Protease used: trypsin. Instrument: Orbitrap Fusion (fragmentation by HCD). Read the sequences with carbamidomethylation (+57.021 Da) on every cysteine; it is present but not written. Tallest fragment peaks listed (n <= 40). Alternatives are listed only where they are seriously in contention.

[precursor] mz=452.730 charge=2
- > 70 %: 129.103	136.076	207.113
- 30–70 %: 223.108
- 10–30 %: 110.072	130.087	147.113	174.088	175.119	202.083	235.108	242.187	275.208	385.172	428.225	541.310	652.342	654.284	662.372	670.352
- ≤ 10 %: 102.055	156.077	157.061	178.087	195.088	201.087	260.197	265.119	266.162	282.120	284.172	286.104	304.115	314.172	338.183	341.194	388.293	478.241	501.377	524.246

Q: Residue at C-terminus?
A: Lysine [K].

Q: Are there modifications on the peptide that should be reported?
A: Negative.

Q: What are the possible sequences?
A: AYELSGHK (99%)

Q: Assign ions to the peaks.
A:
147.11 → y1 +K
284.17 → y2 +H
341.19 → y3 +G
428.23 → y4 +S
541.31 → y5 +L
670.35 → y6 +E
235.11 → b2 +AY
129.10 → y1-H2O
130.09 → y1-NH3
266.16 → y2-H2O
652.34 → y6-H2O
207.11 → a2
195.09 → GH internal
282.12 → SGH internal
102.06 → E immonium
110.07 → H immonium
136.08 → Y immonium

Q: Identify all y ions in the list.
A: y1, y2, y3, y4, y5 and y6.

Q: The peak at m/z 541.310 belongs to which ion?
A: The signal at m/z 541.310 is annotated y5: the last 5 residues (LSGHK), charge 1+.

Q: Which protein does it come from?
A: FAD:protein FMN transferase (HMPREF0397_1843, D5RF58), residues 107 to 114.

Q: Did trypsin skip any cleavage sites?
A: None present.